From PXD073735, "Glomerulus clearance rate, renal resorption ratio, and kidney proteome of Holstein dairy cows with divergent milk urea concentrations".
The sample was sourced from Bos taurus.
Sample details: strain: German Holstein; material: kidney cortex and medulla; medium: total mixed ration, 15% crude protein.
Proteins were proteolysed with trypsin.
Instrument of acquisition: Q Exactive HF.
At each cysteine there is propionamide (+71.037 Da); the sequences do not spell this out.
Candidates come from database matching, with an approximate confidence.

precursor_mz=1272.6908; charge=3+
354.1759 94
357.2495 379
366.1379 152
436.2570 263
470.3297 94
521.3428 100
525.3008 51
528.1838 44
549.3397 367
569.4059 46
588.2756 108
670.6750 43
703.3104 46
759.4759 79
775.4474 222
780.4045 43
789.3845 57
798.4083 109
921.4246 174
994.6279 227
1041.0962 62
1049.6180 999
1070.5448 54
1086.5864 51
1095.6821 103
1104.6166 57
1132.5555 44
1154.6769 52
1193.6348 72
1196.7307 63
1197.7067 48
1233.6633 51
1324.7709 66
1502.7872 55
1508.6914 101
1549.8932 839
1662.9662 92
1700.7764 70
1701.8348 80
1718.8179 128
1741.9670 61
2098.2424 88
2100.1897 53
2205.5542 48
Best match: LSSSFGNLDPFGTGQPLPPLQIPQQTTPQSIVLPLK, fairly high
Modified residues: none
Calculated monoisotopic mass: 3815.0509 Da
Precursor mass error: -0.1 ppm
Intensity explained: 79%
Protein match: Protein transport protein Sec31A (SEC31A, A0AAA9SZZ0)
Protein positions: 349-384
Peak annotations: internal PQQ 354.1759; y3 357.2495; internal QPLP 436.2570; y4 470.3297; internal PQSIV 525.3008; internal PPLQI 549.3397; y5 569.4059; internal PFGTGQ 588.2756; y14 2+ 775.4474; b8-NH3 789.3845; b9 921.4246; y9 994.6279; y19-NH3 2+ 1041.0962; y19 2+ 1049.6180; y10 1095.6821; y21 2+ 1154.6769; y11 1196.7307; y12 1324.7709; b15 1508.6914; y14 1549.8932; y15 1662.9662; b17-NH3 1701.8348; b17 1718.8179; y19 2098.2424